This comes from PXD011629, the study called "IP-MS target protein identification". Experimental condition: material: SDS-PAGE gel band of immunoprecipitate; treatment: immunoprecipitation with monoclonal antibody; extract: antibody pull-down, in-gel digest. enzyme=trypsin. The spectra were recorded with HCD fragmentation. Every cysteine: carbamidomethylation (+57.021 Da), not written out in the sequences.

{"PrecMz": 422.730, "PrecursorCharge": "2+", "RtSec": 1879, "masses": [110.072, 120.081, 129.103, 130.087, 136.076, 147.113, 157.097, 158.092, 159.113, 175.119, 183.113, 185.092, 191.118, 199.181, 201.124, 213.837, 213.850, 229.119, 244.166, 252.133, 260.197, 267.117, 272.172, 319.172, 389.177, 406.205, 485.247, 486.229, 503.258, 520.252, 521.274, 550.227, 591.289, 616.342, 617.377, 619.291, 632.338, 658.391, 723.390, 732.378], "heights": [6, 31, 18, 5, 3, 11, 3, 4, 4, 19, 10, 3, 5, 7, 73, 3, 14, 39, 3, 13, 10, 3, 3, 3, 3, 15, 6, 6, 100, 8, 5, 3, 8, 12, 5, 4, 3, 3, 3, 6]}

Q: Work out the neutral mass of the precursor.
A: M = (m/z − 1.00728) × 2 = 843.445 Da.

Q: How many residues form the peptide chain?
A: 8 residues.

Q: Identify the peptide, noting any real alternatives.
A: DLLPSGSR
How sure: 0.99
Close rivals: none found

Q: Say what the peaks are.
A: 157.097 PS-CO internal; 158.092 y1-NH3; 175.119 y1; 185.092 PS internal; 201.124 a2; 229.119 b2; 252.133 y5(2+); 319.172 y3; 389.177 y4-NH3; 406.205 y4; 485.247 y5-H2O; 486.229 y5-NH3; 503.258 y5; 616.342 y6

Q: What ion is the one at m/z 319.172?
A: The peak at m/z 319.172 is assigned to y3, which represents the last 3 residues (GSR), charge 1+.

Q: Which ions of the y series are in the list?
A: y1, y3, y4, y5 and y6.